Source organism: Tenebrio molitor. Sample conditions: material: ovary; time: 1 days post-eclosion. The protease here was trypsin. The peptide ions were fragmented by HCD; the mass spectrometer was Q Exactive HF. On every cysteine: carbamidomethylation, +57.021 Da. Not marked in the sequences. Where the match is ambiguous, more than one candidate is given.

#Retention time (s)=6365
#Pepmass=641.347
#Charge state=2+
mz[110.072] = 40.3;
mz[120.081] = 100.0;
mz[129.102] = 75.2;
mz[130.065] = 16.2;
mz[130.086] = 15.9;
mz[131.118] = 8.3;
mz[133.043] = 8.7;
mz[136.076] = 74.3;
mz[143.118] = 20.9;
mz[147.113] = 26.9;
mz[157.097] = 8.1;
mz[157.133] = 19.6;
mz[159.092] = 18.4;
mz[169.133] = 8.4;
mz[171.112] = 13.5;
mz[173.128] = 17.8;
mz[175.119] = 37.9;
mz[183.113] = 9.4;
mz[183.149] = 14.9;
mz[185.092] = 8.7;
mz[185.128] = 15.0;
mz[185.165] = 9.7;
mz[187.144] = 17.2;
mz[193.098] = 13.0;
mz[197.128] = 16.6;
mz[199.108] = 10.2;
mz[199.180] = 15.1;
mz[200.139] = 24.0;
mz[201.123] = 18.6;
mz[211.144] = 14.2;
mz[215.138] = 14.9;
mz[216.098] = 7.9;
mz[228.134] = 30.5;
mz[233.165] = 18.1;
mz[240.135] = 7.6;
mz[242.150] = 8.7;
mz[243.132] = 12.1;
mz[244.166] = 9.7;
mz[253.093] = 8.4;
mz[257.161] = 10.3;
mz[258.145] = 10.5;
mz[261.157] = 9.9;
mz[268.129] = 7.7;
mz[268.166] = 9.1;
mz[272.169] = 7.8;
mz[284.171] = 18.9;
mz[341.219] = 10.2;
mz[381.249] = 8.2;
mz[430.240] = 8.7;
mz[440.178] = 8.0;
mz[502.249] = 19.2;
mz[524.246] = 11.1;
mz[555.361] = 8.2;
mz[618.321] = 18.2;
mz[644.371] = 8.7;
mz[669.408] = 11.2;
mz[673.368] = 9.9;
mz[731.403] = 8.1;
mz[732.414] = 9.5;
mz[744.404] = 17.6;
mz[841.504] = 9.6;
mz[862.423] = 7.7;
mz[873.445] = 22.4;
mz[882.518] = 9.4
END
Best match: (-17.03)-QLALEAFEIHK [99%]
Modifications: cyclisation to pyroglutamate on the N-terminus; Monoisotopic mass: 1280.6765 Da; Share of listed intensity explained: 32%; Bond coverage: 5 of 10; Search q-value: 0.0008; Stretches of unproven order: Q1-L4, F7-I9
Assignments:
120.08	immonium F
129.10	y1-H2O+
110.07	immonium H
147.11	y1+
873.45	y7+
284.17	y2+
744.40	y6+
197.13	a2+
130.09	y1-NH3+
673.37	y5+
268.17	a3+